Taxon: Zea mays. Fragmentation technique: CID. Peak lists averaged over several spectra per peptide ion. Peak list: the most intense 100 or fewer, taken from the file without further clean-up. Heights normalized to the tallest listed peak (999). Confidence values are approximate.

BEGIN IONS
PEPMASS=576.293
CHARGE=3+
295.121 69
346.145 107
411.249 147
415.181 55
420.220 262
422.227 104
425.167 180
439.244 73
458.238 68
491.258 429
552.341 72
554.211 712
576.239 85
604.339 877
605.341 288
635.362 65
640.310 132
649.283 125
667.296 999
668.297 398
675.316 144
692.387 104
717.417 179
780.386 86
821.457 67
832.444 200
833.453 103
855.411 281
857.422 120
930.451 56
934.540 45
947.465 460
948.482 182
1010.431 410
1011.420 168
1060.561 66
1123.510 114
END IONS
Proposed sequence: THGEEILDDIIAWSK [0.99]
Calculated monoisotopic mass: 1725.8574 Da | Explained intensity: 79% | Cleavages seen: 9 of 14 | Stretches of unproven order: T1-E4, W13-K15
Marked peaks:
420.22,y3
491.26,y4
604.34,y5
717.42,y6
832.44,y7
947.47,y8
1060.56,y9
425.17,b4
554.21,b5
667.30,b6
780.39,b7
1010.43,b9
1123.51,b10
930.45,y8-17
649.28,b6-18
458.24,int. IAWS
605.34,y5 13C
668.30,b6 13C
833.45,y7 13C
948.48,y8 13C
1011.42,b9 13C